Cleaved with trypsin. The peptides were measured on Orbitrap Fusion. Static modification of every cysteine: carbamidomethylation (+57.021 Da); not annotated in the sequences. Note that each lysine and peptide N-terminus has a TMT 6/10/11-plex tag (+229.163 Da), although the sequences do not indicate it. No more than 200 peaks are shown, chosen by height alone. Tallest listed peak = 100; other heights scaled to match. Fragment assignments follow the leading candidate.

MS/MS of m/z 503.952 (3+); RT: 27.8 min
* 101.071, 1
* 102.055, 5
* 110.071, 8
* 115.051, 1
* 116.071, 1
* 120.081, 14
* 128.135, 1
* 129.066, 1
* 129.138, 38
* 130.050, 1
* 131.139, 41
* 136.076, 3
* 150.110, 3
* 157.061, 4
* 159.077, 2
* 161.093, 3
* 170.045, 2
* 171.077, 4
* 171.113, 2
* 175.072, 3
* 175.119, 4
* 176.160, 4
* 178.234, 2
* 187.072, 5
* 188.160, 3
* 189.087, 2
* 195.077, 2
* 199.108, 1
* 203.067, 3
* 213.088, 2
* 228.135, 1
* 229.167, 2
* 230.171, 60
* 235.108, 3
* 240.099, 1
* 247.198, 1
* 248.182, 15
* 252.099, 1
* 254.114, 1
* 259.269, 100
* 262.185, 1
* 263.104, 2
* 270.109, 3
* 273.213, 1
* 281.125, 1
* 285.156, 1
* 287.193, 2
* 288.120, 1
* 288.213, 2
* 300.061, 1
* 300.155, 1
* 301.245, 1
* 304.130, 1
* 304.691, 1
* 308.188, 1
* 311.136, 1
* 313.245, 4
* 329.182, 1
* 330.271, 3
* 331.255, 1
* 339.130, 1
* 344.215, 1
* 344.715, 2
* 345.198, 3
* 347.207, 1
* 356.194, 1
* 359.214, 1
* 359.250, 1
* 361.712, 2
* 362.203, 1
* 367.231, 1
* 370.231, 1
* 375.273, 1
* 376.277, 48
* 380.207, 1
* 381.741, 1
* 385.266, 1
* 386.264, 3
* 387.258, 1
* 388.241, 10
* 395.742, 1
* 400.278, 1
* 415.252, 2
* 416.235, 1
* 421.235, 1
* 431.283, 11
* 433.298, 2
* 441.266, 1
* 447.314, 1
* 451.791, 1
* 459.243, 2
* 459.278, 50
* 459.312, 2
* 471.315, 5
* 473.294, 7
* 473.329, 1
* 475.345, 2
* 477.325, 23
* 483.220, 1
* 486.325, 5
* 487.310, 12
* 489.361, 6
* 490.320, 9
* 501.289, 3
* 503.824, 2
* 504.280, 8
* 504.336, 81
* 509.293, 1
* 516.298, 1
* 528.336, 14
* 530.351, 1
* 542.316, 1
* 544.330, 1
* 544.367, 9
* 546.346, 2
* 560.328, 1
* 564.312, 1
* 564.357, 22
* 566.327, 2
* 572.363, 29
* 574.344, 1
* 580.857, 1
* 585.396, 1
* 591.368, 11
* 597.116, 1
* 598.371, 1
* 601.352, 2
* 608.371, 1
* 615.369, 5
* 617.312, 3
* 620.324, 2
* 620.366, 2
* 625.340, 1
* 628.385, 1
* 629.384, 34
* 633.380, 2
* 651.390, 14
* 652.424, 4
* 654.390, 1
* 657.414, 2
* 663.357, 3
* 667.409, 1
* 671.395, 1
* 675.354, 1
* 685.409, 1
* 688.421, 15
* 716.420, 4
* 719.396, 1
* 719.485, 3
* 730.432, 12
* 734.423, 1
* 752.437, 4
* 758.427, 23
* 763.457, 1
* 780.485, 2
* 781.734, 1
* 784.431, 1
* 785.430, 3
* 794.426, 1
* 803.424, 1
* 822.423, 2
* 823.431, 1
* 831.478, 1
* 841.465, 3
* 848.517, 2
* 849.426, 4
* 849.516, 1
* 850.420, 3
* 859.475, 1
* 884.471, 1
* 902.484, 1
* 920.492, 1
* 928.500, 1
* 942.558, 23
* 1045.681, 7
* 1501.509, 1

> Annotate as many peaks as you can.
Imm-E at 102.055; reporter at 128.135; reporter at 129.138; reporter at 131.139; cleaved tag at 230.171; int. GET-H2O at 270.109; b1 at 287.193; int. GET at 288.120; int. IGE at 300.155; y1-NH3 at 359.250; b2-H2O at 370.231; y1 at 376.277; b2 at 388.241; a3 at 431.283; b3-H2O at 441.266; b3 at 459.278; y2-H2O at 459.312; y2 at 477.325; a4 at 544.367; y3-H2O at 546.346; y3 at 564.357; b4 at 572.363; b5 at 629.384; y4-H2O at 633.380; y4 at 651.390; a6 at 730.432; y5-H2O at 734.423; y5 at 752.437; b6 at 758.427; a7 at 831.478; b7-H2O at 841.465; b7 at 859.475; y7-H2O at 920.492; b8-H2O at 928.500

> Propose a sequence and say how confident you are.
GTAIGETSSTK [probable]

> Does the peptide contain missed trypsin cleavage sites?
Missed sites: 0.

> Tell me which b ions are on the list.
b1, b2, b3, b4, b5, b6 and b7.